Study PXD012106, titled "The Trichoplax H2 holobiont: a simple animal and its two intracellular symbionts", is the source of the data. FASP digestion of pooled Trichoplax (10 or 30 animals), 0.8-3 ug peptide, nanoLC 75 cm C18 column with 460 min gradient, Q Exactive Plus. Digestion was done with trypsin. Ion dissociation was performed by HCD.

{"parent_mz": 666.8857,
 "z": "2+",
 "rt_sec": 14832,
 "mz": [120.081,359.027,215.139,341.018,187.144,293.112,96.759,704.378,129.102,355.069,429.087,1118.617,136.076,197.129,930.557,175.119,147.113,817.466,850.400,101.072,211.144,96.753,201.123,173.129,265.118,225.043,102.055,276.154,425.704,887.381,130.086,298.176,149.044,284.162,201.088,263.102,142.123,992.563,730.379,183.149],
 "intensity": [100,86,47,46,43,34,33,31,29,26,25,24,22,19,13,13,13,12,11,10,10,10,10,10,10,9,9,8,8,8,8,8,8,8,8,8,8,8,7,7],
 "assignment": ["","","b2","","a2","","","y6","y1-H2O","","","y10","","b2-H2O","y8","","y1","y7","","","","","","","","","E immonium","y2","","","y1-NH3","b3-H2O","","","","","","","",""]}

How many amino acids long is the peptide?
12 residues long.

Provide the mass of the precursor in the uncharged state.
The calculation (m/z − 1.00728) × 2 returns 1331.757 Da.

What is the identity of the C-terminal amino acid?
Lysine, symbol K.

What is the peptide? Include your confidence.
LTTSLITDVIEK
Posterior probability: 99%

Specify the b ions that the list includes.
b2.

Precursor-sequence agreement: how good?
Since the calculated m/z is 666.8847, the error works out to +1.5 ppm.

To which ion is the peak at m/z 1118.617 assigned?
m/z 1118.617 is due to y10, that is, the last 10 residues (TSLITDVIEK), charge 1+.

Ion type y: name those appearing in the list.
y1, y2, y6, y7, y8 and y10.